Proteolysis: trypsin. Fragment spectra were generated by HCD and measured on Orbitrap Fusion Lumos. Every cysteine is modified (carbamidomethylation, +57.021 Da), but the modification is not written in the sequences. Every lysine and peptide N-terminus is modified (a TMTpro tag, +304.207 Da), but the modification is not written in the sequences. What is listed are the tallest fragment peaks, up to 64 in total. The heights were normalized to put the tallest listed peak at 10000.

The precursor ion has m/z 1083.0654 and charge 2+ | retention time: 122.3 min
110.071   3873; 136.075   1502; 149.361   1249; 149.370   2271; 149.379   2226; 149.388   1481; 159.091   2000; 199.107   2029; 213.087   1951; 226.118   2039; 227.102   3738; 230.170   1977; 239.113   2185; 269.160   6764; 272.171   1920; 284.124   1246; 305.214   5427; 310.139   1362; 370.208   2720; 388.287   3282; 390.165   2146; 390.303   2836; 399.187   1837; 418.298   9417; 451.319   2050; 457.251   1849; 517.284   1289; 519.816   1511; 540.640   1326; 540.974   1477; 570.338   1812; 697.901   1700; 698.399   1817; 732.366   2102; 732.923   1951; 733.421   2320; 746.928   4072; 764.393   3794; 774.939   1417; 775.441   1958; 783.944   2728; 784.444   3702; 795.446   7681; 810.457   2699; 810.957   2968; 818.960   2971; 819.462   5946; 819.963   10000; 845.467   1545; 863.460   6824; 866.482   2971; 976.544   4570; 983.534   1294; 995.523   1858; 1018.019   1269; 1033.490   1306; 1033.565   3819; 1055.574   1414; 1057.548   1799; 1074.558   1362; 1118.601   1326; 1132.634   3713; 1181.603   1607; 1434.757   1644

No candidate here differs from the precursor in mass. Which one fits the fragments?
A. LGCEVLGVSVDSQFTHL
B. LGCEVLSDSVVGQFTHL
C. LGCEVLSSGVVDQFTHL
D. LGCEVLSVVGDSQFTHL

The answer is A. The b and y ions that match come to 10 for A, 7 for B, 7 for C and 8 for D.

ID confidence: 99%
Labelled peaks: 418.298 -> b1, 863.460 -> b5, 269.160 -> y2, 305.214 -> intact tag, 976.544 -> b6, 110.071 -> H immonium, 1033.565 -> b7, 764.393 -> b4, 1132.634 -> b8, 390.303 -> a1, 370.208 -> y3, 732.366 -> y6, 1074.558 -> parent-NH3 2+, 1033.490 -> y9